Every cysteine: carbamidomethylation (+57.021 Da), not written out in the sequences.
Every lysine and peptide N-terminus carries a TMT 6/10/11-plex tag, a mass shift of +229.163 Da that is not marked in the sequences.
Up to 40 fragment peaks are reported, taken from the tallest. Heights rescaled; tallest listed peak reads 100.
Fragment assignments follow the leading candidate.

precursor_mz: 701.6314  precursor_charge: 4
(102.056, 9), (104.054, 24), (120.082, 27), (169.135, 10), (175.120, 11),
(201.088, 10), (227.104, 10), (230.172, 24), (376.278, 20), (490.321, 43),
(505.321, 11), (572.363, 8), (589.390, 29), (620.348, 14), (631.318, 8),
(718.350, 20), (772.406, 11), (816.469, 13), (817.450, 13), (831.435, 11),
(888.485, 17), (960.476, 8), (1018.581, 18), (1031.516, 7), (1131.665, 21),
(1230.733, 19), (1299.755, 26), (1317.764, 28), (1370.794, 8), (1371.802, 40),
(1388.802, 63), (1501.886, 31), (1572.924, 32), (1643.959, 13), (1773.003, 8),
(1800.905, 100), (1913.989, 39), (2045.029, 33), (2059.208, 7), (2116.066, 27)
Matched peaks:
m/z 175.120: y1
m/z 631.318: y6
m/z 718.350: y7
m/z 831.435: y8
m/z 960.476: y9
m/z 1031.516: y10
m/z 1018.581: b5
m/z 1131.665: b6
m/z 1230.733: b7
m/z 1317.764: b8
m/z 1388.802: b9
m/z 1501.886: b10
m/z 1572.924: b11
m/z 1643.959: b12
m/z 1773.003: b13
m/z 1299.755: b8-H2O
m/z 1370.794: b9-H2O
m/z 201.088: internal AE
m/z 102.056: E immonium
m/z 104.054: M immonium
m/z 230.172: cleaved tag
Match: MNKGELVSAIAAEAELSNAAAER (prob. 0.99)
Modified residues: only the fixed ones
Calculated monoisotopic mass: 2802.4951 Da
Mass error: +0.5 ppm
Explained intensity: 46%
Bonds covered: 14 of 22
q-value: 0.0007
Protein's organism: Cupriavidus necator
Measured neutral mass: 2802.496 Da
Residues the ladder does not order: M1-E5, N18-E22

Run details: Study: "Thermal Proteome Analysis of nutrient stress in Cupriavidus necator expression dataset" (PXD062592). The sample comes from Cupriavidus necator H16. Recorded for this sample: strain: H16; material: cells. Digestion protease: trypsin. Measurements were performed with Q Exactive as the instrument. Multiply charged fragments may be listed at their singly charged m/z, since the data were charge-deconvoluted.